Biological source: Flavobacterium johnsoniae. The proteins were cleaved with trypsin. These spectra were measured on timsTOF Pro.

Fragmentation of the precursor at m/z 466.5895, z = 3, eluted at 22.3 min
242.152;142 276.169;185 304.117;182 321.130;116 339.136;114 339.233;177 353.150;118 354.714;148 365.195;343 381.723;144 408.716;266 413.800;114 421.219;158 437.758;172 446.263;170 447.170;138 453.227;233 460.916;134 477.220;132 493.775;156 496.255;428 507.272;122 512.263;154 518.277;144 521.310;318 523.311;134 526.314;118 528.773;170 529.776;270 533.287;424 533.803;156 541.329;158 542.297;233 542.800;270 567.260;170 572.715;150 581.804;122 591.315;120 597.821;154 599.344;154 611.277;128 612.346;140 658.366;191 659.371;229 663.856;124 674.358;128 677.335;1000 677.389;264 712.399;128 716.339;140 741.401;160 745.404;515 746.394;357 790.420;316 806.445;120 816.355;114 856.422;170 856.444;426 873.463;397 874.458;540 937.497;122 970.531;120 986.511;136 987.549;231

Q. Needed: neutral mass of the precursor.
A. A neutral mass of 1396.747 Da follows from (m/z − 1.00728) × 3.

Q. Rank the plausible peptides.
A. ADKPIQSHNLFK
Probability: 99%

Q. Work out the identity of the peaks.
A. {"521.310": "y4", "658.366": "y5", "745.404": "y6", "873.463": "y7", "493.775": "y8++", "542.297": "y9++", "663.856": "y11++", "496.255": "b9++", "856.422": "y7-NH3", "533.287": "y9-H2O++", "460.916": "precursor-NH3+++", "365.195": "int. HNL", "512.263": "int. HNLF", "677.335": "int. PIQSHN", "542.800": "y9++ 13C"}